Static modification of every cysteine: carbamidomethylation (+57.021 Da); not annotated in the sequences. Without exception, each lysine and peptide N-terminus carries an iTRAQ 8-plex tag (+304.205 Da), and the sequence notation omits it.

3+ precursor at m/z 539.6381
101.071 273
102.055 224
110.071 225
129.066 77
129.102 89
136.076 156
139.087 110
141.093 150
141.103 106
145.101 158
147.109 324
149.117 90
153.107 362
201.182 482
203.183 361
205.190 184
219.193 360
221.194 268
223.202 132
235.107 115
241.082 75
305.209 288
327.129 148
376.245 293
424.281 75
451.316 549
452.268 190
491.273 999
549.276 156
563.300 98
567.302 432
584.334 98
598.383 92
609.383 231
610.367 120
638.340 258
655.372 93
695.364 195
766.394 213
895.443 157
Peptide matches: {"ADFQELGTK": "firm"}
Formula: C58[13C]14H117N17[15N]2O22 | Explained intensity: 39% | Bond coverage: 7 of 8 | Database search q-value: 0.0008 | Residues whose order the peaks leave open: G7-T8
Peaks accounted for: 451.316 is y1+, 609.383 is y3+, 376.245 is b1+, 491.273 is b2+, 638.340 is b3+, 766.394 is b4+, 895.443 is b5+, 101.071 is Q immonium, 102.055 is E immonium, 305.209 is tag ion

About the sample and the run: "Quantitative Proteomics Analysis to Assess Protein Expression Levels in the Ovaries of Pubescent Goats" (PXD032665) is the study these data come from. This one is from Capra hircus. Experimental condition: strain: Anhui white goat; material: ovary; itraq mix: prepubertal and pubertal ovaries. Digestion enzyme: trypsin. MS instrument: Q Exactive HF.